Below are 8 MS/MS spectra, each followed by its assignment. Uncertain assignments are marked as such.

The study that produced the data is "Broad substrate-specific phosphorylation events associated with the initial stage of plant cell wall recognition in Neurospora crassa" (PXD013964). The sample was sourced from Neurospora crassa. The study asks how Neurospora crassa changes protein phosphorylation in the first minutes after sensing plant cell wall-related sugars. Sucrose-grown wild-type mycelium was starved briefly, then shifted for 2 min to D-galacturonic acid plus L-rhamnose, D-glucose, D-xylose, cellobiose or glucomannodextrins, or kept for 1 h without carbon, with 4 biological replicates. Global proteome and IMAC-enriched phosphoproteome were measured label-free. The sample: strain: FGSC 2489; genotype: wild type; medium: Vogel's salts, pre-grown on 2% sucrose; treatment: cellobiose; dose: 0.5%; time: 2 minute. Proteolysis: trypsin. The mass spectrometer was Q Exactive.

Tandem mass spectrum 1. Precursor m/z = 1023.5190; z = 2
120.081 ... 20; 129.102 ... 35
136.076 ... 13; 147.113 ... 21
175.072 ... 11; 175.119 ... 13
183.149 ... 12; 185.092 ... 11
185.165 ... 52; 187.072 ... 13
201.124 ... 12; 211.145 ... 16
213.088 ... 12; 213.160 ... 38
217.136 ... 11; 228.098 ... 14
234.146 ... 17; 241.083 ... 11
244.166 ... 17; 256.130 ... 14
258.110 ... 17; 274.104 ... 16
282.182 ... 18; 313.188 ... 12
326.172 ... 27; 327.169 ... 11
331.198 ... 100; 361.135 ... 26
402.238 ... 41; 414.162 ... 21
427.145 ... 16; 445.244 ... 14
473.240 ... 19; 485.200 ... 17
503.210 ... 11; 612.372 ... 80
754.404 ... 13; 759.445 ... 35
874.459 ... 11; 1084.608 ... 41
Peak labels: 147.113 is y1 +K, 234.146 is y2 +S, 331.198 is y3 +P, 402.238 is y4 +A, 612.372 is y6 +PI, 759.445 is y7 +F, 874.459 is y8 +D, 1084.608 is y10 +PI, 213.160 is b2 +IV, 129.102 is y1-18, 313.188 is y3-18, 282.182 is b3-18, 185.165 is a2, 175.072 is internal SS, 183.149 is internal PI-28, 185.092 is internal PS, 187.072 is internal AD, 211.145 is internal PI, 213.088 is internal DP, 256.130 is internal APS, 258.110 is internal ADA, 274.104 is internal SAD, 326.172 is internal DPI, 361.135 is internal SSAD, 473.240 is internal PIDF, 120.081 is immonium F
Rank 1: IVSSADAAMDPIDFPIAPSK picked at isotope +1 90%
PTMs: none; Formula: C91H145N21O30S; Precursor neutral mass: 2045.023 Da (M+1 peak); Residues the ladder does not order: I1-V2, S3-D10, P11-I12, P15-I16

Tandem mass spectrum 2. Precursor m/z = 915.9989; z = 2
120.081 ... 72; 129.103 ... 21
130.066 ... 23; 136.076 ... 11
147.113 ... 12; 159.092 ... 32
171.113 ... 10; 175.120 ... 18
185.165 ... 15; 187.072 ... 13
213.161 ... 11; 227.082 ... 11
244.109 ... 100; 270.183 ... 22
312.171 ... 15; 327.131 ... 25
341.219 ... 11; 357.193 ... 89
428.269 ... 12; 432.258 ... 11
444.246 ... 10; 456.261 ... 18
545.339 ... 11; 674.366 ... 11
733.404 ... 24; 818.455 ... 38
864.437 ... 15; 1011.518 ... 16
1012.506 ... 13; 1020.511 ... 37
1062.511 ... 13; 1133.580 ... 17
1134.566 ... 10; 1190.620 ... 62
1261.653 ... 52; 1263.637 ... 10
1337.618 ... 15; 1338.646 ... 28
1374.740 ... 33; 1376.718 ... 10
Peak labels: 147.113 is y1 +K, 444.246 is y4 +PAE, 818.455 is y7 +FAR, 1020.511 is y9 +SD, 1190.620 is y11 +GI, 1261.653 is y12 +A, 1374.740 is y13 +L, 244.109 is b2 +WG, 357.193 is b3 +L, 456.261 is b4 +V, 129.103 is y1-18, 733.404 is b14-18^2, 428.269 is a4, 171.113 is internal GL, 185.165 is internal LV-28, 213.161 is internal LV, 270.183 is internal GLV, 341.219 is internal VLAG, 120.081 is immonium F, 159.092 is immonium W
Rank 1: WGLVLAGISDFARPAEK picked at isotope +1 99%
PTMs: none; Formula: C85H132N22O23; Precursor neutral mass: 1829.983 Da (M+1 peak); Residues the ladder does not order: W1-G2, G7-I8, S9-D10, F11-R13, P14-E16

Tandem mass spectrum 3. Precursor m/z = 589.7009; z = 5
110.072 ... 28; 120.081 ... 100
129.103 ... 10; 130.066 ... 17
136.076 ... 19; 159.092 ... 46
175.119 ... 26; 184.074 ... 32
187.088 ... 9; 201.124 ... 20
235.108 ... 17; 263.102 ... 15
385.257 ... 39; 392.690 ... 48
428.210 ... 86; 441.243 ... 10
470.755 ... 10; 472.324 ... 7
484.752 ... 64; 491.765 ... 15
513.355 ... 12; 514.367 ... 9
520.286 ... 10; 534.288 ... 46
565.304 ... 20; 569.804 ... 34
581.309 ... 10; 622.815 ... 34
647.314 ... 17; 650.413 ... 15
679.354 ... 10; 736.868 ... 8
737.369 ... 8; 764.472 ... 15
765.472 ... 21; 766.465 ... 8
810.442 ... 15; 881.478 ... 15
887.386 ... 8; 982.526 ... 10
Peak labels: 175.119 is y1 +R, 385.257 is y3 +PI, 513.355 is y4 +K, 650.413 is y5 +H, 810.442 is y6 +C[+57.0215], 881.478 is y7 +A, 441.243 is y7^2, 982.526 is y8 +T, 491.765 is y8^2, 565.304 is y9^2 +F, 622.815 is y10^2 +D, 679.354 is y11^2 +I, 736.868 is y12^2 +D, 647.314 is b5, 392.690 is b6^2 +H, 428.210 is b7^2 +A, 484.752 is b8^2 +L, 534.288 is b9^2 +V, 569.804 is b10^2 +A, 235.108 is internal DF-28, 263.102 is internal DF, 110.072 is immonium H, 120.081 is immonium F, 159.092 is immonium W, 737.369 is y12^2 M+1
Rank 1: RDDFIHALVAWFDIDFTAC[+57.0215]HKPIR picked at isotope +1 99%
PTMs: carbamidomethylation on C19; Formula: C136H199N37O35S; Precursor neutral mass: 2943.468 Da (M+1 peak); Residues the ladder does not order: R1-I5, W11-F12, P22-I23

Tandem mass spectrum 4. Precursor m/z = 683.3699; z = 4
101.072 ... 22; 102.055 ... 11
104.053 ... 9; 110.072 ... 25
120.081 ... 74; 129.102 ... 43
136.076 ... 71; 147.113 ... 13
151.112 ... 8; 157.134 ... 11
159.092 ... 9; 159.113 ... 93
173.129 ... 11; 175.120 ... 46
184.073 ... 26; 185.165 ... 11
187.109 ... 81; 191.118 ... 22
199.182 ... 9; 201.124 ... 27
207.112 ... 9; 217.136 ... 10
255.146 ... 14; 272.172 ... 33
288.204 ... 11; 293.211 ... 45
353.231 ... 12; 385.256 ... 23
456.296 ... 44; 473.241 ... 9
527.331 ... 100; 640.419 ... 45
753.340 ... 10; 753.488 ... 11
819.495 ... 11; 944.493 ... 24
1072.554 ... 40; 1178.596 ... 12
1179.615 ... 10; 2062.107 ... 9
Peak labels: 175.120 is y1 +R, 272.172 is y2 +P, 385.256 is y3 +I, 456.296 is y4 +A, 527.331 is y5 +A, 640.419 is y6 +L, 753.488 is y7 +L, 187.109 is b2 +SV, 255.146 is y2-17, 159.113 is a2, 173.129 is internal VT-28, 201.124 is internal VT, 101.072 is immonium Q, 102.055 is immonium E, 136.076 is immonium Y
Rank 1: SVVTEAAQIYQQIVDDSELLAAIPR picked at isotope +1 85%
PTMs: none; Formula: C120H197N31O41; Precursor neutral mass: 2729.450 Da (M+1 peak); Residues the ladder does not order: S1-V2, V3-E18

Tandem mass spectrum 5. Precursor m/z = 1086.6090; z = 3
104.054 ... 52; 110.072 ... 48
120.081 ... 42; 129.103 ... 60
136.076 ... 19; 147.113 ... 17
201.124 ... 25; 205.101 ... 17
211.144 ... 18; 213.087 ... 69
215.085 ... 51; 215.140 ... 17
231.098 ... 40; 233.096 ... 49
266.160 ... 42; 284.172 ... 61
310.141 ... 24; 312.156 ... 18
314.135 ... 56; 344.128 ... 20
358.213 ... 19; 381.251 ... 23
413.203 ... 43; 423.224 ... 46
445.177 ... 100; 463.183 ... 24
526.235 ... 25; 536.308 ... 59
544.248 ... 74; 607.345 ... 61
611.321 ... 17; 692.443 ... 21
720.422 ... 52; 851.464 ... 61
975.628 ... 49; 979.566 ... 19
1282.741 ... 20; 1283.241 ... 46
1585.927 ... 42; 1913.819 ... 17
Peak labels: 147.113 is y1 +K, 284.172 is y2 +H, 975.628 is y9, 1585.927 is y14, 979.566 is y17^2 +LMK, 1282.741 is y23^2, 233.096 is b2 +MT, 463.183 is b4 +ET, 129.103 is y1-18, 266.160 is y2-18, 215.085 is b2-18, 344.128 is b3-18, 445.177 is b4-18, 544.248 is b5-18, 205.101 is a2, 423.224 is internal PPDL, 536.308 is internal PPDLL, 607.345 is internal PPDLLA, 104.054 is immonium M, 110.072 is immonium H, 1283.241 is y23^2 M+1
Rank 1: MTETVMPPDLLALMKPEWVVPLVAVLVHK picked at isotope +1 90%
PTMs: none; Formula: C152H250N34O38S3; Precursor neutral mass: 3256.805 Da (M+1 peak); Residues the ladder does not order: M1-T2, E3-T4, V5-M6, P7-A12, L13-K15, P16-V20, P21-V27

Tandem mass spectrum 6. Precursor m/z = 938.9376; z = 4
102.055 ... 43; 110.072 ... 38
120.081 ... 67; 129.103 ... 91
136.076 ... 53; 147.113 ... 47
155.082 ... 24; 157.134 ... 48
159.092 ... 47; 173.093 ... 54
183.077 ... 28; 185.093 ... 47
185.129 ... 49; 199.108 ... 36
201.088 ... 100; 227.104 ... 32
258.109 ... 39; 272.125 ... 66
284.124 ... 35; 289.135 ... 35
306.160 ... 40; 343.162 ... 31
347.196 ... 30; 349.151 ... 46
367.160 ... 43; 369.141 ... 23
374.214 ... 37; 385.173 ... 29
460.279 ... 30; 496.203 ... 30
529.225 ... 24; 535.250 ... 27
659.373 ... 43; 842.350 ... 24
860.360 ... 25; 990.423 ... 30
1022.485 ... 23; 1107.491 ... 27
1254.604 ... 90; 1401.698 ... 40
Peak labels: 147.113 is y1 +K, 347.196 is y3 +AE, 460.279 is y4 +L, 659.373 is y6 +AQ, 1401.698 is y12, 1254.604 is y21^2, 201.088 is b2 +EA, 860.360 is b9, 129.103 is y1-18, 183.077 is b2-18, 284.124 is b3-18, 385.173 is b4-18, 842.350 is b9-18, 102.055 is a1, 173.093 is a2, 157.134 is internal AI-28, 185.129 is internal AI, 199.108 is internal PE-28, 227.104 is internal PE, 258.109 is internal GEA, 272.125 is internal EAA, 343.162 is internal EAAA, 110.072 is immonium H, 136.076 is immonium Y
Rank 1: EATTEGEAAAEAIPEEEEEKHVSYSEYLAQLAEK picked at isotope +1 60%
Precursor neutral mass: 3751.721 Da (M+1 peak)

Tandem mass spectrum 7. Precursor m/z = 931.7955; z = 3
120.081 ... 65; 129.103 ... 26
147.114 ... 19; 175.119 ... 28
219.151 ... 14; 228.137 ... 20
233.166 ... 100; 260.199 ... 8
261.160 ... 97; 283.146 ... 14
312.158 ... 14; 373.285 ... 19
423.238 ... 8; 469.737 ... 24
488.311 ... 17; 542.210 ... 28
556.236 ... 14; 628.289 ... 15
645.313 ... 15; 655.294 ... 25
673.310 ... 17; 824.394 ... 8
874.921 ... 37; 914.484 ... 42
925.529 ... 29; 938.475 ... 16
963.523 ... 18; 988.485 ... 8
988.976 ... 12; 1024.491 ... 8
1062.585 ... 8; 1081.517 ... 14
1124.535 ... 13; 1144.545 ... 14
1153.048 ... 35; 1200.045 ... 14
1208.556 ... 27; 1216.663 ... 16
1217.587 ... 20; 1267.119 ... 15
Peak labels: 175.119 is y1 +R, 423.238 is y3 +FT, 938.475 is y7, 469.737 is y7^2, 824.394 is y13^2, 874.921 is y14^2 +T, 988.485 is y16^2 +NI, 1124.535 is y19^2 +SNA, 1153.048 is y20^2 +G, 261.160 is b2 +IF, 1144.545 is y20-17^2, 1208.556 is y21-17^2, 233.166 is a2, 228.137 is internal VQ, 120.081 is immonium F
Rank 1: IFVQGSNANITHTINEDERTEFTR picked at isotope +1 70% or IFVQ[+0.9840]GSNANITHTINEDERTEFTR 10% or IFVQGSNAN[+0.9840]ITHTINEDERTEFTR 10%
Precursor neutral mass: 2792.365 Da (M+1 peak)

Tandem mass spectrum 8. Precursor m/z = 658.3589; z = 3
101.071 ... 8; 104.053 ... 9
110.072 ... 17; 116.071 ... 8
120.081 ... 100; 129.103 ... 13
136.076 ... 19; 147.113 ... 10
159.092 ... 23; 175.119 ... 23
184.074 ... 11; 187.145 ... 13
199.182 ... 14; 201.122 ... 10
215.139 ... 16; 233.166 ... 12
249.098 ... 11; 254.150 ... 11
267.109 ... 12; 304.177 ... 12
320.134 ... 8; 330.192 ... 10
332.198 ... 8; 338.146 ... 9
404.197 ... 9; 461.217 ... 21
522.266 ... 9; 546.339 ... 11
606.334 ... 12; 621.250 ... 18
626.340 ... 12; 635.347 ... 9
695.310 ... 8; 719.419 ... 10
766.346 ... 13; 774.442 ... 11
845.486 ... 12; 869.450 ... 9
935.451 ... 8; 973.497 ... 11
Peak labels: 175.119 is y1 +R, 606.334 is y5, 719.419 is y6 +L, 267.109 is b2 +HE, 695.310 is b6, 766.346 is b7 +A, 304.177 is y2-18, 249.098 is b2-18, 332.198 is internal FLA, 110.072 is immonium H, 120.081 is immonium F
Rank 1: HENSINAILNFLANVFR picked at isotope +1 80%
Precursor neutral mass: 1972.055 Da (M+1 peak)